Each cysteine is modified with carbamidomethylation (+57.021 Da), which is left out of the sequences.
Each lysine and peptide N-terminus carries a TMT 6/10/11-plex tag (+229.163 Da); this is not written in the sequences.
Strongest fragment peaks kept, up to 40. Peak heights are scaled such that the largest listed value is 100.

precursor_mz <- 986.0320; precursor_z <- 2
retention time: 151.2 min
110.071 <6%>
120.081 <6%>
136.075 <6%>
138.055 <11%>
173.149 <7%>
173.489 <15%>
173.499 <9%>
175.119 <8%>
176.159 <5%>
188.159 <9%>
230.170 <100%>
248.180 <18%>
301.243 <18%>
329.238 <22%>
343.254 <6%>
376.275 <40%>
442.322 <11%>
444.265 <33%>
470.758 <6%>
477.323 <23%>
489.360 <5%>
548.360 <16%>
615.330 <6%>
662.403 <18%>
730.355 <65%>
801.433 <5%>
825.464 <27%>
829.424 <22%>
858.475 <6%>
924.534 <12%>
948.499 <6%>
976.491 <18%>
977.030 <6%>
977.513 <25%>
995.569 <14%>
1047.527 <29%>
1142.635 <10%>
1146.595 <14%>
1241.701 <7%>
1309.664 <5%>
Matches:
- VDGNDVFAVYNATK - 0.99
Mods: only the fixed ones; Chemical formula: C83[13C]8H141N19[15N]2O27; Precursor mass error: -1.0 ppm; Matched intensity: 82%; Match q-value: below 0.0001; Neutral mass: 1970.049 Da
What each peak is:
110.071 <6%> = ?
120.081 <6%> = imm(F)
136.075 <6%> = imm(Y)
138.055 <11%> = ?
173.149 <7%> = ?
173.489 <15%> = ?
173.499 <9%> = ?
175.119 <8%> = ?
176.159 <5%> = ?
188.159 <9%> = ?
230.170 <100%> = whole tag
248.180 <18%> = ?
301.243 <18%> = a1
329.238 <22%> = b1
343.254 <6%> = ?
376.275 <40%> = y1
442.322 <11%> = ?
444.265 <33%> = b2
470.758 <6%> = ?
477.323 <23%> = y2
489.360 <5%> = ?
548.360 <16%> = y3
615.330 <6%> = b4
662.403 <18%> = y4
730.355 <65%> = b5
801.433 <5%> = a6
825.464 <27%> = y5
829.424 <22%> = b6
858.475 <6%> = ?
924.534 <12%> = y6
948.499 <6%> = a7
976.491 <18%> = b7
977.030 <6%> = precursor-H2O++
977.513 <25%> = precursor-NH3++
995.569 <14%> = y7
1047.527 <29%> = b8
1142.635 <10%> = y8
1146.595 <14%> = b9
1241.701 <7%> = y9
1309.664 <5%> = b10

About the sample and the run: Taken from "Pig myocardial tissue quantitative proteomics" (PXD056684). Biological source: Sus scrofa domesticus. The study asks how low cumulative doses of doxorubicin affect the myocardium of pigs with pre-existing left ventricular pressure overload from aortic banding. Sixteen pigs were split into control, doxorubicin, banding and banding plus doxorubicin groups, and the heart tissue was analysed by TMT10plex quantitative proteomics, with groups mixed within each multiplex run. Conditions of this sample: strain: Large White; material: myocardial tissue. Digestion protease: trypsin. Fragmentation by HCD; spectra measured on Orbitrap Fusion.